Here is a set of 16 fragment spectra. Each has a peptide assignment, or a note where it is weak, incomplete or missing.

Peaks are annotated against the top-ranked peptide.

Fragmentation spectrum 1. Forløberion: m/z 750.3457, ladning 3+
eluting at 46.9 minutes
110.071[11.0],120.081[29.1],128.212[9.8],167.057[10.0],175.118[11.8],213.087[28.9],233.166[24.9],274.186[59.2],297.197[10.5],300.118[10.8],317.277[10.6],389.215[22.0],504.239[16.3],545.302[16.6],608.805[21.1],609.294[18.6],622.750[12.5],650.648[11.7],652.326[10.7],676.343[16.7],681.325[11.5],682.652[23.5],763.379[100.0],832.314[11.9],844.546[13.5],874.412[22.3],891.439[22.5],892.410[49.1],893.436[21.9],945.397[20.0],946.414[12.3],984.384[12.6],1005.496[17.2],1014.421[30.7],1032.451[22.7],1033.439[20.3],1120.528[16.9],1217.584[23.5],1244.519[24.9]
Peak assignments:
175.118 y1
545.302 y4
676.343 y5
763.379 y6
892.410 y7
1005.496 y8
1120.528 y9
1217.584 y10
609.294 y10^2
832.314 b7
945.397 b8
1032.451 b9
1244.519 b11
874.412 y7-18
1014.421 b9-18
233.166 a2
213.087 internal PD
300.118 internal SPD
110.071 imm(H)
120.081 imm(F)
Interpretation: IFC(cam)C(cam)HGGLSPDLQ(deam)SMEQIR (95%)
Share of listed intensity explained: 60% | Backbone bonds with an ion: 10 of 18

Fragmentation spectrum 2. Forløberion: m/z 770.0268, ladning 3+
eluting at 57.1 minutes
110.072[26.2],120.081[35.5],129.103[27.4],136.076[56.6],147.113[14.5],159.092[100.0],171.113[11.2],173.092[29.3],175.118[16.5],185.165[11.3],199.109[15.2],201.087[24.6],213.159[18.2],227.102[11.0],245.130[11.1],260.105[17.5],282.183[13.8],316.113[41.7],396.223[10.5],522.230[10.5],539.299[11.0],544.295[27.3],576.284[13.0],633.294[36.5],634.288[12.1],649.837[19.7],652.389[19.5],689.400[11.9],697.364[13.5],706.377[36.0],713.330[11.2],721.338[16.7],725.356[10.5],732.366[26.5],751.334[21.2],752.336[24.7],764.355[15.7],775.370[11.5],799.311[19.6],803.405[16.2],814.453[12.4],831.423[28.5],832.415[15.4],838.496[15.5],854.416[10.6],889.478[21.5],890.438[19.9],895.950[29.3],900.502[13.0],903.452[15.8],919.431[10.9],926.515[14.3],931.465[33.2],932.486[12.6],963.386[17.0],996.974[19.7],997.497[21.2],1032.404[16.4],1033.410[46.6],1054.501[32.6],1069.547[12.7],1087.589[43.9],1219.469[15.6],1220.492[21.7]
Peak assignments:
175.118 y1
539.299 y4
652.389 y5
838.496 y7
831.423 y14^2
895.950 y15^2
931.465 y16^2
996.974 y17^2
1054.501 y18^2
201.087 b2
316.113 b3
173.092 a2
764.355 precursor-17^3
110.072 imm(H)
Interpretation: AEDMAELTC(cam)LNEASVLHNLR with a sodium ion in place of a proton (+21.982 Da) (unlocalised) (40%)

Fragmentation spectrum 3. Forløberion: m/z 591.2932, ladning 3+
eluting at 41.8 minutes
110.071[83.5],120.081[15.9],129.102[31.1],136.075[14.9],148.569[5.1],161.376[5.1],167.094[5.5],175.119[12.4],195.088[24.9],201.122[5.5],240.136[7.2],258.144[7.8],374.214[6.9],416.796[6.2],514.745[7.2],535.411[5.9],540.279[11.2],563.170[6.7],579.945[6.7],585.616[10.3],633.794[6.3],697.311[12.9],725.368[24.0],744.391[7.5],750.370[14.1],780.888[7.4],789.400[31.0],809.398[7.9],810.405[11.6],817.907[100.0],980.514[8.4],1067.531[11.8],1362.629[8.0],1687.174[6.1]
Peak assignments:
175.119 y1
374.214 y3
744.391 y6
540.279 y9^2
725.368 y13^2
789.400 y14^2
817.907 y15^2
195.088 b2
514.745 b10^2
780.888 y14-17^2
809.398 y15-17^2
167.094 a2
585.616 precursor-17^3
110.071 imm(H)
Interpretation: HGQALGELAEQLEQAR plus a sodium ion in place of a proton (+21.982 Da), site not determined (40%)

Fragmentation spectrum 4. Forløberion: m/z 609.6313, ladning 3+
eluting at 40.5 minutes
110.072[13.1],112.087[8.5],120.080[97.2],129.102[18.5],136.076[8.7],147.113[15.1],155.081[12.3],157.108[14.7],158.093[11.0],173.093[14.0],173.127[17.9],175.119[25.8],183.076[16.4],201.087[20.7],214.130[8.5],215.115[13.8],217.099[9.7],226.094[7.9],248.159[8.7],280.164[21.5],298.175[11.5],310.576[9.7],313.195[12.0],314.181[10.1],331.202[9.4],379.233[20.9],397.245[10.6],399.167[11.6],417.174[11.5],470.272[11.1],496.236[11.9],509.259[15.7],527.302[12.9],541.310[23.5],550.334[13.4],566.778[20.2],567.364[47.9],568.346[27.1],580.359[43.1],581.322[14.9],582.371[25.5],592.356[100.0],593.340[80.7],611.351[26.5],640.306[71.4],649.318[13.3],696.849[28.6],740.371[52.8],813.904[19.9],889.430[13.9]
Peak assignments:
147.113 y1
248.159 y2
331.202 y3
889.430 y9
509.259 y10^2
566.778 y11^2
640.306 y12^2
696.849 y13^2
740.371 y14^2
813.904 y15^2
201.087 b2
129.102 y1-18
214.130 y4-17^2
183.076 b2-18
417.174 b4-18
173.093 a2
280.164 internal TIT(-h2o)-18
298.175 internal TIT(-h2o)
120.080 imm(F)
Interpretation: EAFSLFDKDGDGTIT(-h2o)TK (45%) or EAFSLFDKDGDGT(-h2o)ITTK (15%) or EAFSLFDKD(-h2o)GDGTITTK (10%) or EAFSLFDKDGD(-h2o)GTITTK (10%)
Source protein: Calmodulin-1 (CALM1, P0DP23) | Residues: 15-31

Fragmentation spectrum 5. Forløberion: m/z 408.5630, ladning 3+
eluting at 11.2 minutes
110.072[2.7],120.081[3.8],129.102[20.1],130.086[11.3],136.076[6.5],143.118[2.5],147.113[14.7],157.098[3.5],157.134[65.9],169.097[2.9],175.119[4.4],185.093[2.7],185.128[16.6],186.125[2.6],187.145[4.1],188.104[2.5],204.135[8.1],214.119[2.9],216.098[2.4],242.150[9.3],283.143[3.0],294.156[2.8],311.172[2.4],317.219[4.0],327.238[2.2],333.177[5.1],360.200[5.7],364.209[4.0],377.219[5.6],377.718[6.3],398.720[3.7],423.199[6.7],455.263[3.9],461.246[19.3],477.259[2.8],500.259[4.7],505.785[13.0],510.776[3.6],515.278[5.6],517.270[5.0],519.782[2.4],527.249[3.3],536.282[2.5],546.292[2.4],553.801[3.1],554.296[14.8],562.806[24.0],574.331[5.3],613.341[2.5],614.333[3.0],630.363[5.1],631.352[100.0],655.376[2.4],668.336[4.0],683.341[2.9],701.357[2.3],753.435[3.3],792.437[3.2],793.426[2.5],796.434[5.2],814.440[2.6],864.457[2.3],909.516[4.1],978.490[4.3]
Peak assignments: nothing assigned
Interpretation: not identified

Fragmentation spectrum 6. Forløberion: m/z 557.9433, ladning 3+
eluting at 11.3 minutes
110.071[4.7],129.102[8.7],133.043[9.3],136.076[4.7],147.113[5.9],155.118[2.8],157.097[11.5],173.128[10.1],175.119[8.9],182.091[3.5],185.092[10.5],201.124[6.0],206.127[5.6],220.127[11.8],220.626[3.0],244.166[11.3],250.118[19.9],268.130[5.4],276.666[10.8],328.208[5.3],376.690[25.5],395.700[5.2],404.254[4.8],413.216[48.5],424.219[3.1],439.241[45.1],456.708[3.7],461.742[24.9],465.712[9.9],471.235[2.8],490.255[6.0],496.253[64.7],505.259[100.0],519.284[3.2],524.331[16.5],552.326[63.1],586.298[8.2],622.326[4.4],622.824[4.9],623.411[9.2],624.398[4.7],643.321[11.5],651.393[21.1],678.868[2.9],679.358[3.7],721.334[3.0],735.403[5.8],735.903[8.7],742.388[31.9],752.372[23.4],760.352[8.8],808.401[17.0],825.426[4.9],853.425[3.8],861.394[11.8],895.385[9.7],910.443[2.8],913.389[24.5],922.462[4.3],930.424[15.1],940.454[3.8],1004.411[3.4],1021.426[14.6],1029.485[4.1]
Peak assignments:
147.113 y1
404.254 y4
721.334 y7
861.394 y9
1021.426 y10
439.241 b4
220.127 b4^2
552.326 b5
276.666 b5^2
651.393 b6
129.102 y1-18
760.352 y8-18
524.331 a5
133.043 imm(C(cam))
Interpretation: RGPQLVC(cam)T(-h2o)GSDDGTVK (40%) or RGPQLVC(cam)TGSD(-h2o)DGTVK (20%) or RGPQLVC(cam)TGS(-h2o)DDGTVK (15%) or RGPQLVC(cam)TGSDD(-h2o)GTVK (5%)
Source protein: U5 small nuclear ribonucleoprotein 40 kDa protein (SNRNP40, Q96DI7) | Residues: 162-177

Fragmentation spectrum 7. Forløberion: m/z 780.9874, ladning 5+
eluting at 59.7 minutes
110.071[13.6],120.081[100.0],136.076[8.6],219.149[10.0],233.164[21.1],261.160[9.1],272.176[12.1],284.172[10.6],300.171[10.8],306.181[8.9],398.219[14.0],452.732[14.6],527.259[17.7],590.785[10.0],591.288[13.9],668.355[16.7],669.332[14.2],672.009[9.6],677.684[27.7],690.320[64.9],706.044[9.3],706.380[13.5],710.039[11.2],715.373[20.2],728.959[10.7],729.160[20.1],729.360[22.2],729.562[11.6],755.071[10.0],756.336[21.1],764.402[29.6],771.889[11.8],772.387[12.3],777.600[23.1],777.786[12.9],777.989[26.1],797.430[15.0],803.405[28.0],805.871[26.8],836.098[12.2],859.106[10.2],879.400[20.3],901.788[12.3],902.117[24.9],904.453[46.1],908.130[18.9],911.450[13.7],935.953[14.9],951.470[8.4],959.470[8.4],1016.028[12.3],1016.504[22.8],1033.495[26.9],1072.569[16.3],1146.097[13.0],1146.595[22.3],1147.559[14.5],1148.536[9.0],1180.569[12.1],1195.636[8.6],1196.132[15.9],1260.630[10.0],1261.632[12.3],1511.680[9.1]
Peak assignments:
284.172 y2
690.320 y5
803.405 y6
904.453 y7
452.732 y7^2
1033.495 y8
1180.569 y9
590.785 y9^2
1511.680 y12
756.336 y12^2
805.871 y13^2
879.400 y14^2
935.953 y15^2
728.959 y30^5
261.160 b2
398.219 b3
527.259 b4
959.470 b16^2
1016.028 b17^2
677.684 b17^3
1072.569 b18^2
715.373 b18^3
1146.097 b19^2
764.402 b19^3
1195.636 b20^2
797.430 b20^3
233.164 a2
110.071 imm(H)
120.081 imm(F)
136.076 imm(Y)
591.288 y9^2+i
729.160 y30^5+i
729.360 y30^5+2i
729.562 y30^5+3i
1146.595 b19^2+i
1196.132 b20^2+i
Interpretation: FLHENQLTHTDLKPENILFVN(deam)SEFETLYNEHK (85%)
Share of listed intensity explained: 66% | Backbone bonds with an ion: 14 of 31 | Source protein: Dual specificity protein kinase CLK3 (CLK3, P49761) | Residues: 273-304

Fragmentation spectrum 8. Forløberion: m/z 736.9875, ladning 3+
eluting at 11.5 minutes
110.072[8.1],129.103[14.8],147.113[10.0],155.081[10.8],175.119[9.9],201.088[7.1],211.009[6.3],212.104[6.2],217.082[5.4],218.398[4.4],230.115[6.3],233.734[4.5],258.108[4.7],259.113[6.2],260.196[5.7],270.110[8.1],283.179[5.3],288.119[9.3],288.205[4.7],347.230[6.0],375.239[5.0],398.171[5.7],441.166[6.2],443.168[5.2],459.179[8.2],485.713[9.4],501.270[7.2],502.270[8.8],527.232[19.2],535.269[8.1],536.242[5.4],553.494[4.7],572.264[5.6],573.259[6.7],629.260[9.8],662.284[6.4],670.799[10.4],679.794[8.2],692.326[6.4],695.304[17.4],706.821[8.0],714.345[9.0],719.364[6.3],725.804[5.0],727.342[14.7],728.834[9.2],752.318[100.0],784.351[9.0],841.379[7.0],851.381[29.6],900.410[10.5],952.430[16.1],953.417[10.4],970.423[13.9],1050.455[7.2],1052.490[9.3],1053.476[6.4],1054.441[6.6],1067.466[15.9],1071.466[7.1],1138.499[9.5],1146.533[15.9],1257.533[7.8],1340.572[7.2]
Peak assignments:
175.119 y1
288.205 y2
375.239 y3
535.269 y4
695.304 y5
752.318 y6
851.381 y7
952.430 y8
1067.466 y9
1138.499 y10
155.081 b2
398.171 b4
784.351 b7
841.379 b8
970.423 b9
485.713 b9^2
1071.466 b10
536.242 b10^2
1257.533 b12
629.260 b12^2
679.794 b13^2
1050.455 y9-17
1053.476 b10-18
1054.441 b10-17
527.232 b10-18^2
1340.572 b13-18
670.799 b13-18^2
217.082 internal DT
270.110 internal GET-18
288.119 internal GET
Interpretation: (+26)-AGNEKEEGETADTVGC(cam)C(cam)SLR (80%)

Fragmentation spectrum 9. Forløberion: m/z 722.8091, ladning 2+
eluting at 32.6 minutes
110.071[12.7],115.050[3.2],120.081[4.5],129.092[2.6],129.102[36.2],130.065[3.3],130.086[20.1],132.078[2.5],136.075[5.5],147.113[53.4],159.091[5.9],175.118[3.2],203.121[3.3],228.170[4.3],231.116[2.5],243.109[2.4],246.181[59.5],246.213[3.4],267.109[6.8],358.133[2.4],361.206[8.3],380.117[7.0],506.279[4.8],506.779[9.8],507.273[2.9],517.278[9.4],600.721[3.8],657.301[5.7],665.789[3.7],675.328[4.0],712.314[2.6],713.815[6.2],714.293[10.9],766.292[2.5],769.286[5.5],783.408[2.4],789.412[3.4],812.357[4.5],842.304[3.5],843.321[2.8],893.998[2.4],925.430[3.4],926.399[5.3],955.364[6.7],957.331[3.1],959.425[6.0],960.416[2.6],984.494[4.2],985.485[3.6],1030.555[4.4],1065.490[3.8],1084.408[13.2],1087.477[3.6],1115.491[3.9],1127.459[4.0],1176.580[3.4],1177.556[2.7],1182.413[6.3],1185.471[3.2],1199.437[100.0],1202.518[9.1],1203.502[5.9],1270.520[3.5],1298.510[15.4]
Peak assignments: nothing assigned
Interpretation: no confident match

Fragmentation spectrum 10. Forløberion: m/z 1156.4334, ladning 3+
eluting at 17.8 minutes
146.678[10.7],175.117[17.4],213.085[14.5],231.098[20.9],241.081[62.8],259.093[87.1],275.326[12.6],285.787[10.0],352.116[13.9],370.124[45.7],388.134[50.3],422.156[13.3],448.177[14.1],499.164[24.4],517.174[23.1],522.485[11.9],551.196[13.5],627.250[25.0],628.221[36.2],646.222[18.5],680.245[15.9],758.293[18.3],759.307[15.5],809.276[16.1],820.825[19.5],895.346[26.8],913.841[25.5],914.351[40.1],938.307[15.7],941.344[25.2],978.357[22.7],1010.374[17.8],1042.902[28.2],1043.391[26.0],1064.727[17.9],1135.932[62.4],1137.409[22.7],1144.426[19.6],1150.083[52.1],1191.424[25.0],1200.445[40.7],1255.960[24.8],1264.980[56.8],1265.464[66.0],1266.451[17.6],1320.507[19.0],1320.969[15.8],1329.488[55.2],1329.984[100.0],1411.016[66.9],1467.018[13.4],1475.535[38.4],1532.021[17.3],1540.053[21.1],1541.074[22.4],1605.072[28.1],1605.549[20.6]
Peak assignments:
175.117 y1
627.250 y4
758.293 y5
895.346 y6
448.177 y6^2
1010.374 y7
820.825 y12^2
913.841 y14^2
978.357 y15^2
1042.902 y16^2
1135.932 y18^2
1200.445 y19^2
1264.980 y20^2
1329.488 y21^2
1411.016 y22^2
1475.535 y23^2
1540.053 y24^2
259.093 b2
388.134 b3
517.174 b4
646.222 b5
809.276 b6
1191.424 y19-18^2
1255.960 y20-18^2
1320.507 y21-18^2
1320.969 y21-17^2
1467.018 y23-17^2
241.081 b2-18
370.124 b3-18
499.164 b4-18
628.221 b5-18
231.098 a2
1150.083 precursor-18^3
422.156 internal EEY
551.196 internal EEEY
1329.984 y21^2+i
Interpretation: EEEEEYEEEGEEEGEKEEEDDHMEYC(cam)R at M+1 (90%)
Share of listed intensity explained: 73% | Backbone bonds with an ion: 17 of 26 | Source protein: Chromodomain-helicase-DNA-binding protein 3 (CHD3, Q12873) | Residues: 434-460

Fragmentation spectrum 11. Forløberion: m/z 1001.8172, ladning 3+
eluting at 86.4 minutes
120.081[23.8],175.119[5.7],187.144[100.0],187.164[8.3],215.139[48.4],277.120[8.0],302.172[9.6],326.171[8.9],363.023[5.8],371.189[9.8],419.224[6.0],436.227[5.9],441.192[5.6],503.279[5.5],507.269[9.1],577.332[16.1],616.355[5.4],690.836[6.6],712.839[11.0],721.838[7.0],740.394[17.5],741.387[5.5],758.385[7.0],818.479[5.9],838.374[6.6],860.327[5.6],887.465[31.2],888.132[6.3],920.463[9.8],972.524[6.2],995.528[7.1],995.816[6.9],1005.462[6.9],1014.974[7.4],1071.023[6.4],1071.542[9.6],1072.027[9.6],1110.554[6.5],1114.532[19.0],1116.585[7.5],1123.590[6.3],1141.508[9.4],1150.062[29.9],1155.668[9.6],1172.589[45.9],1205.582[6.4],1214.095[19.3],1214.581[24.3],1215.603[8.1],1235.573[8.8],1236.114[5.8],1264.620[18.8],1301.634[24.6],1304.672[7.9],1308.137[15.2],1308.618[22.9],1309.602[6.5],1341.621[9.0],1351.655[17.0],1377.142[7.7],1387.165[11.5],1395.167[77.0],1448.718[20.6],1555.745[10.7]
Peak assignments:
175.119 y1
577.332 y5
740.394 y6
887.465 y7
1172.589 y10
1301.634 y11
1448.718 y12
1071.023 y18^2
1114.532 y19^2
1150.062 y20^2
1214.095 y21^2
1264.620 y22^2
1308.137 y23^2
1351.655 y24^2
1395.167 y25^2
215.139 b2
302.172 b3
1555.745 b15
1005.462 y17-18^2
1205.582 y21-17^2
371.189 b4-18
187.144 a2
995.816 precursor-18^3
277.120 internal FE
120.081 imm(F)
Interpretation: TLSSSTQASLEIDSLFEGIDFYTSITR and a sodium ion in place of a proton (+21.982 Da), position not fixed by the fragments (90%)
Source protein: Heat shock 70 kDa protein 1A (HSPA1A, P0DMV8) | Residues: 273-299

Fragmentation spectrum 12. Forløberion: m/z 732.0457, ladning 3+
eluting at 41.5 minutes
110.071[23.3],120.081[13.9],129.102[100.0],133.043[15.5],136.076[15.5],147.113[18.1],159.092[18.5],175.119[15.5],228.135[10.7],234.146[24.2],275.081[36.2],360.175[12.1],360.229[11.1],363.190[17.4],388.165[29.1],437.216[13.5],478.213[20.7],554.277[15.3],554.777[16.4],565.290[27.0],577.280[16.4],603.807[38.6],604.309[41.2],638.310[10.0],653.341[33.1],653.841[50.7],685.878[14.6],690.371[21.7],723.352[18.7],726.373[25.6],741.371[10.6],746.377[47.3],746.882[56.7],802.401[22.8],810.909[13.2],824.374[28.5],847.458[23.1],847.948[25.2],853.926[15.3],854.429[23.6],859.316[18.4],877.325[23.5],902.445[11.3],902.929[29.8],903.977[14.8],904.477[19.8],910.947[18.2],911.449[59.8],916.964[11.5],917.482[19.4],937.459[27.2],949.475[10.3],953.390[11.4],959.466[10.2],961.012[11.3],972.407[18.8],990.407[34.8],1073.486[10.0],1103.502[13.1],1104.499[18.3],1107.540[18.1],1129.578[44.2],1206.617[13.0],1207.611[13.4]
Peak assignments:
147.113 y1
234.146 y2
363.190 y3
478.213 y4
577.280 y5
690.371 y6
917.482 y8
1129.578 y10
565.290 y10^2
685.878 y12^2
847.458 y15^2
903.977 y16^2
275.081 b2
388.165 b3
638.310 b5
824.374 b7
937.459 b8
129.102 y1-18
133.043 a1
360.175 a3
726.373 precursor-17^3
437.216 internal LHAD
110.071 imm(H)
904.477 y16^2+i
Interpretation: C(cam)NILHADIKPDNILVN(deam)ESK (99%)
Share of listed intensity explained: 41% | Backbone bonds with an ion: 14 of 18 | Source protein: Serine/threonine-protein kinase PRP4 homolog (PRP4K, Q13523) | Residues: 809-827

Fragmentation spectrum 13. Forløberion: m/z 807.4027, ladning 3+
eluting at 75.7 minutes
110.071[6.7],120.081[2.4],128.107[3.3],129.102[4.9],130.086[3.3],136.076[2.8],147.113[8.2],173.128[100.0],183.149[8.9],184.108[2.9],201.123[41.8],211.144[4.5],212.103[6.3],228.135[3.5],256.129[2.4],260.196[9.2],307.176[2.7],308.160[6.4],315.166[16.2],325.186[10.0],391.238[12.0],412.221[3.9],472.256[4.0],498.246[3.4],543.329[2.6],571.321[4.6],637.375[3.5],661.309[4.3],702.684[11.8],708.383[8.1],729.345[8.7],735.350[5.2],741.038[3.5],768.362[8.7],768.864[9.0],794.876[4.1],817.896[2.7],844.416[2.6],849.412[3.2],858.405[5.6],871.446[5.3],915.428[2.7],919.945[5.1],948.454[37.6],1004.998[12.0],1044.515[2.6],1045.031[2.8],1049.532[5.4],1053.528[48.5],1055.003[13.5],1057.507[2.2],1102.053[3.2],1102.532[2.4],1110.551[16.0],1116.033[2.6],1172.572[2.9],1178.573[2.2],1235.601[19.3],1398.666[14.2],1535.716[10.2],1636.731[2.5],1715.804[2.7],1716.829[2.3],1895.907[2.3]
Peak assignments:
147.113 y1
260.196 y2
391.238 y3
637.375 y5
849.412 y7
1049.532 y9
1178.573 y10
1235.601 y11
1398.666 y12
1535.716 y13
768.362 y13^2
817.896 y14^2
919.945 y16^2
1895.907 y17
948.454 y17^2
1004.998 y18^2
1053.528 y19^2
702.684 y19^3
1110.551 y20^2
201.123 b2
315.166 b3
412.221 b4
129.102 y1-18
130.086 y1-17
1044.515 y19-18^2
173.128 a2
183.149 internal PL-28
184.108 internal NP-28
211.144 internal PL
212.103 internal NP
228.135 internal IN
325.186 internal INP
472.256 internal PLGGF
571.321 internal PLGGFV
110.071 imm(H)
120.081 imm(F)
136.076 imm(Y)
768.864 y13^2+i
Interpretation: SINPLGGFVHYGEVTN(-nh3)DFVMLK (70%)

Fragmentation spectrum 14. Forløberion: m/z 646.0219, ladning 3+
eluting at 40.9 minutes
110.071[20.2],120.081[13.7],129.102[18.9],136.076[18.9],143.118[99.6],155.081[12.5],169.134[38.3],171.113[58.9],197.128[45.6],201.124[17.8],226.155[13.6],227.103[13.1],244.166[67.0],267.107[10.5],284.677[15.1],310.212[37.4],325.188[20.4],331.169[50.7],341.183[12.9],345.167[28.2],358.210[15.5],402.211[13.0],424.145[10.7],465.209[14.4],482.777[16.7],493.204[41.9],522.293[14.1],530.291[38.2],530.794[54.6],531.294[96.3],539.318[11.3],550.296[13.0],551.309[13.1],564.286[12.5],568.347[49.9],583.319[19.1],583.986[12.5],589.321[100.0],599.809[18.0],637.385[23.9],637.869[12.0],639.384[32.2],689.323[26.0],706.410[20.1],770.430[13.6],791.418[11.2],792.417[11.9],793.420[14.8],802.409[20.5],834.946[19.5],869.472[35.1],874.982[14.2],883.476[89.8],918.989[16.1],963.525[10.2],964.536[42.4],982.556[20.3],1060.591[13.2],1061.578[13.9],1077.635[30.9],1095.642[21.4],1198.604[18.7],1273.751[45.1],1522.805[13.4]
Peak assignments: nothing assigned
Interpretation: no reliable match

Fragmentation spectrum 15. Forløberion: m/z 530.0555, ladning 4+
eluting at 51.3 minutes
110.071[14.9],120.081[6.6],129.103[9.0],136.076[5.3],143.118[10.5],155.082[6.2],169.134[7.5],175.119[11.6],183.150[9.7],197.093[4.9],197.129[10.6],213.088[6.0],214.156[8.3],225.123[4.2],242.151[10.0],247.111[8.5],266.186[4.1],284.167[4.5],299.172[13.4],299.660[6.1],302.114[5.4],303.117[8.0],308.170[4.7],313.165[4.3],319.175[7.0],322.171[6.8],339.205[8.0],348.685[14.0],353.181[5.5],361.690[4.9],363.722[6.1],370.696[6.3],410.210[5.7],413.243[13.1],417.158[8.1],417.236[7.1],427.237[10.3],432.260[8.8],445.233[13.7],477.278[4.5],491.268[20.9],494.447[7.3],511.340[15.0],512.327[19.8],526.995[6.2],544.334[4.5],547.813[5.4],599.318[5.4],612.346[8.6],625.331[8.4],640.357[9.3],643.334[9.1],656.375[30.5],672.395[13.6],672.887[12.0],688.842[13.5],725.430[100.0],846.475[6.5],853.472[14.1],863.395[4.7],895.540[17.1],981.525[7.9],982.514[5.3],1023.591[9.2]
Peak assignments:
175.119 y1
319.175 y3
432.260 y4
725.430 y7
895.540 y9
1023.591 y10
308.170 b3
445.233 b4
643.334 b6
322.171 b6^2
370.696 b7^2
853.472 b8
427.237 b8^2
981.525 b9
491.268 b9^2
547.813 b10^2
640.357 b12^2
625.331 b6-18
313.165 b6-18^2
361.690 b7-18^2
143.118 a2
417.236 a4
169.134 internal T(-h2o)I-28
197.129 internal T(-h2o)I
214.156 internal IQ-28
242.151 internal IQ
299.172 internal IQG
339.205 internal PIQ
110.071 imm(H)
Interpretation: GIHHPTPIQIQGIPT(-h2o)ILSGR (85%)
Share of listed intensity explained: 55% | Backbone bonds with an ion: 13 of 19 | Source protein: Probable ATP-dependent RNA helicase DDX41 (DDX41, Q9UJV9) | Residues: 200-219

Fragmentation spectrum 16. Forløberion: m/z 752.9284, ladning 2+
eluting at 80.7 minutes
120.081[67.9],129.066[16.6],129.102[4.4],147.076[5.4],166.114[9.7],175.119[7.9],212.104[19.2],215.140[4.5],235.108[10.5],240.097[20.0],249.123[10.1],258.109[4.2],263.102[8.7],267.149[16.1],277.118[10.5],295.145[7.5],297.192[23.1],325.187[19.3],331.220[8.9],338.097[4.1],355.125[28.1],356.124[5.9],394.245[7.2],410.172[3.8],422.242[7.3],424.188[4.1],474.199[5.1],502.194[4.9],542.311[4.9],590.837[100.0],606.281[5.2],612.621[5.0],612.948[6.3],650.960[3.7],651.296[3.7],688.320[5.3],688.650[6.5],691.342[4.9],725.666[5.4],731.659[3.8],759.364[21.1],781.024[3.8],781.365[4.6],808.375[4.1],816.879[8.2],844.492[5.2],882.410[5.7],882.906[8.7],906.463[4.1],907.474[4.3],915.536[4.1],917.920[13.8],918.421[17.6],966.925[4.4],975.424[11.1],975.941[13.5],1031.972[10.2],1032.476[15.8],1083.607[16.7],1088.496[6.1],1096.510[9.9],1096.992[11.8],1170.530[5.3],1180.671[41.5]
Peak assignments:
844.492 y10
915.536 y11
1083.607 y13
542.311 y13^2
1180.671 y14
590.837 y14^2
212.104 b3
325.187 b4
422.242 b5
129.102 y1-18
297.192 a4
394.245 a5
Interpretation: PGGLPPAAAVAAAAATAK (70%)

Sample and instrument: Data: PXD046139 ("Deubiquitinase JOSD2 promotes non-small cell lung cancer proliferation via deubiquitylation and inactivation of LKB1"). The material is from Homo sapiens. The study asks how the deubiquitinase JOSD2 promotes non-small cell lung cancer growth, and it identifies LKB1 as a substrate whose kinase activity JOSD2 suppresses. Sample details: material: cell lysate affinity pull-down. The proteins had been digested by trypsin. Fragment spectra were generated by HCD and measured on Q Exactive Plus.